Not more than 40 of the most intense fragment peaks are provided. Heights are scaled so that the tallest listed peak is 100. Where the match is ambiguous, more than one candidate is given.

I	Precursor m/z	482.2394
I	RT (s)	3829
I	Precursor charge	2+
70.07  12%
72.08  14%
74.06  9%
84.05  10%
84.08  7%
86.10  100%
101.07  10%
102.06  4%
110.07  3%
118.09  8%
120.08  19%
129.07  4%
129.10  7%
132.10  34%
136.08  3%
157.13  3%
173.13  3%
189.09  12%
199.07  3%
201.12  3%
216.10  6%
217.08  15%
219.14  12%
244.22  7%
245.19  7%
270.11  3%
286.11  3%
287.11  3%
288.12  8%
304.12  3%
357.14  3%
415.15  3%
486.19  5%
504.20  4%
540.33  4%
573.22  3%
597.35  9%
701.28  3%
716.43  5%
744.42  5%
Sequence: SESEASQIL (prob. 99%)
Molecular formula: C39H66N10O18
Calculated mass: 962.4557 Da
Mass error: +8.9 ppm
Explained intensity: 62%
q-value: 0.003
Source protein: Ribosomal protein S6 kinase alpha-4 (RPS6KA4, O75676)
Species: Homo sapiens
Measured neutral mass: 962.464 Da
Order taken from the database: S1-E2, E4-A5, S6-Q7
Peak labels:
imm E-H2O: 84.05
imm L/I: 86.10
imm Q: 101.07
imm E: 102.06
y1: 132.10
a2: 189.09
b2-H2O: 199.07
int SQ: 216.10
b2: 217.08
y2: 245.19
int SEA-H2O: 270.11
b3-H2O: 286.11
int SEA: 288.12
b3: 304.12
b4-H2O: 415.15
b5-H2O: 486.19
b5: 504.20
b6-H2O: 573.22
b7-H2O: 701.28

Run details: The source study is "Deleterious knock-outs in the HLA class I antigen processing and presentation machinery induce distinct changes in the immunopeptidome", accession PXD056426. The sample material stems from Homo sapiens. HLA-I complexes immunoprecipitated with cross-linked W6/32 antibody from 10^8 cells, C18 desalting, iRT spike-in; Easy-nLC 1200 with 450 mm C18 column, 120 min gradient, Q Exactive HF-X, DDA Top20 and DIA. The workflow contained no protease digestion step. Frag. method: HCD.